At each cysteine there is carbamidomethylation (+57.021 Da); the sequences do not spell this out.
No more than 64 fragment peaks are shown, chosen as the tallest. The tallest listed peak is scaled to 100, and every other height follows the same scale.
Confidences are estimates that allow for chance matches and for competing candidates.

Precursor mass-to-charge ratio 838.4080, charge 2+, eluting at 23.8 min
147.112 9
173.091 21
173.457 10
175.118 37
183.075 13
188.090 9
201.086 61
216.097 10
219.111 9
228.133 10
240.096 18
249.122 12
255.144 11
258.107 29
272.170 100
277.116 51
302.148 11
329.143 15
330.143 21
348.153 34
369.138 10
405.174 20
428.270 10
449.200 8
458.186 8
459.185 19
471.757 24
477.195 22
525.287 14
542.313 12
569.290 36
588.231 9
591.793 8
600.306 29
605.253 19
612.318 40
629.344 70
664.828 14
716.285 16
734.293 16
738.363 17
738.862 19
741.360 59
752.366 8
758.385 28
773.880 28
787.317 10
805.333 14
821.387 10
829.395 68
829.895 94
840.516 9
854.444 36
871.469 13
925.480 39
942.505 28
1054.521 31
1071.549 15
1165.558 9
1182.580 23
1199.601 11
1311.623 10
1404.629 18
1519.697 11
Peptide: EAFEQEAIESNRPR
Match probability: 0.99
Modifications: none; Molecular formula: C70H110N22O26; Calculated mass: 1674.7962 Da; Mass error: +3.2 ppm; Bonds covered: 13 of 13; Measured neutral mass: 1674.801 Da
Labelled peaks: a2 173.091, y1 175.118, b2-H2O 183.075, b2 201.086, int. AF 219.111, int. EQ-H2O 240.096, int. FE-CO 249.122, y2-NH3 255.144, int. EQ 258.107, y2 272.170, int. FE 277.116, int. QEA 329.143, b3-H2O 330.143, b3 348.153, int. FEQ 405.174, y3 428.270, a4 449.200, int. EQEA 458.186, b4-H2O 459.185, y8²⁺ 471.757, b4 477.195, y4-NH3 525.287, y4 542.313, b5-NH3 588.231, y10-NH3²⁺ 591.793, y10²⁺ 600.306, b5 605.253, y5-NH3 612.318, y5 629.344, y11²⁺ 664.828, b6-H2O 716.285, b6 734.293, y12²⁺ 738.363, y12²⁺ 13C 738.862, y6-NH3 741.360, y6 758.385, y13²⁺ 773.880, b7-H2O 787.317, b7 805.333, precursor-H2O²⁺ 829.395, precursor-NH3²⁺ 829.895, y7-NH3 854.444, y7 871.469, y8-NH3 925.480, y8 942.505, y9-NH3 1054.521, y9 1071.549, y10-NH3 1182.580, y10 1199.601, y11-NH3 1311.623, b12 1404.629

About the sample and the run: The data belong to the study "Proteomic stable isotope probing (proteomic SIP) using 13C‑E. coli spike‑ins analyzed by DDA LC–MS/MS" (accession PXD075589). Experimental condition: organism: mouse gut microbiome with Escherichia coli spike-in; material: feces peptides spiked with E. coli peptides; treatment: 13C-labeled E. coli peptide spike-in; dose: 50 atom% 13C. Proteins were subjected to digestion with trypsin. Instrument used: Orbitrap Fusion. Fragmentation used: HCD.